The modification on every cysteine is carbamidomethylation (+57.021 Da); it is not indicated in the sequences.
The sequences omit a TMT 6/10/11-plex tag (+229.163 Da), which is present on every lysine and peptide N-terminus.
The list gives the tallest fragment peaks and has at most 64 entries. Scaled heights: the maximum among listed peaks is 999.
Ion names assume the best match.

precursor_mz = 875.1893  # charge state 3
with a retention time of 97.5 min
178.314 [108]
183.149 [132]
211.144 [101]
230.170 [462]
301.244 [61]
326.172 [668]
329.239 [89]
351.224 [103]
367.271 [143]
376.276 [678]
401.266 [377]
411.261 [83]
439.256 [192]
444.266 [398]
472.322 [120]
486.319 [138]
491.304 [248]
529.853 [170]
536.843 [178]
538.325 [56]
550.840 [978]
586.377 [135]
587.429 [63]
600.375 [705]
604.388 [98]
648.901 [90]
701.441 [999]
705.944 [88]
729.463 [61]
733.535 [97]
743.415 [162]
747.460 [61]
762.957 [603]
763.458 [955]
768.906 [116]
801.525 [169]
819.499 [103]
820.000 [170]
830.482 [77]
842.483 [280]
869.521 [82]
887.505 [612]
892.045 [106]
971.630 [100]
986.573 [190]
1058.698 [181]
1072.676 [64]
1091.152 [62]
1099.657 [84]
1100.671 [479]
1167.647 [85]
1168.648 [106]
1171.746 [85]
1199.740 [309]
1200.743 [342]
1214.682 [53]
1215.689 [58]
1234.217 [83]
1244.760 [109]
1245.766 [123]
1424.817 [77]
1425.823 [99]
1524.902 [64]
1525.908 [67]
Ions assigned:
| m/z | ion |
|---|---|
| 376.28 | y1 +K |
| 491.30 | y2 +D |
| 604.39 | y3 +L |
| 701.44 | y4 +P |
| 351.22 | y4^2+ |
| 830.48 | y5 +E |
| 887.51 | y6 +G |
| 986.57 | y7 +V |
| 1099.66 | y8 +L |
| 1214.68 | y9 +D |
| 1424.82 | y11 +PL |
| 587.43 | b1 +K |
| 801.53 | b3 +VN(deam) |
| 401.27 | b3^2+ |
| 971.63 | b5 +GI |
| 486.32 | b5^2+ |
| 1100.67 | b6 +E |
| 550.84 | b6^2+ |
| 1199.74 | b7 +V |
| 600.38 | b7^2+ |
| 648.90 | b8^2+ +P |
| 1524.90 | b10 +LD |
| 762.96 | b10^2+ |
| 819.50 | b11^2+ +L |
| 586.38 | y3-H2O |
| 1072.68 | a6 |
| 1171.75 | a7 |
| 869.52 | p-NH3^3+ |
| 183.15 | int(PL-CO) |
| 211.14 | int(PL) |
| 326.17 | int(EVP) |
| 439.26 | int(IEVP) |
| 538.33 | int(PLDLV) |
| 230.17 | whole tag |
| 763.46 | b10^2+ isotope |
| 820.00 | b11^2+ isotope |
| 1200.74 | b7 isotope |
| 1215.69 | y9 isotope |
| 1425.82 | y11 isotope |
| 1525.91 | b10 isotope |
Rank 1: KVN(deam)GIEVPLDLVGEPLDK
Probability correct: 98%
PTMs: deamidation on N3; Formula: C111[13C]12H206N23[15N]3O35; Theoretical neutral mass: 2622.5453 Da; Precursor error: +0.3 ppm; Explained intensity: 78%; Bonds covered: 15 of 17; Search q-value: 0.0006; Observed mass: 2622.546 Da; Order not fixed by the main ion series: V2-N3, G4-I5

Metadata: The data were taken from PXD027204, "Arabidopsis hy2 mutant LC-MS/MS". Species sampled: Arabidopsis thaliana. The study asks how the phytochromobilin synthase gene HY2 takes part in the salt stress response of Arabidopsis. Seedlings of wild type (Col-4) and the hy2 mutant were treated with 200 mM NaCl or water (mock) for 5 h. Proteins were compared by TMT6-labelled quantitative proteomics with peptide pre-fractionation. Sample details: strain: Col-4; material: seedlings; genotype: wild type; medium: half-strength Murashige and Skoog, 1% sucrose, agar; fraction: 5. Cleaved with trypsin. The instrument was Orbitrap Fusion Lumos, and the fragmentation method was HCD.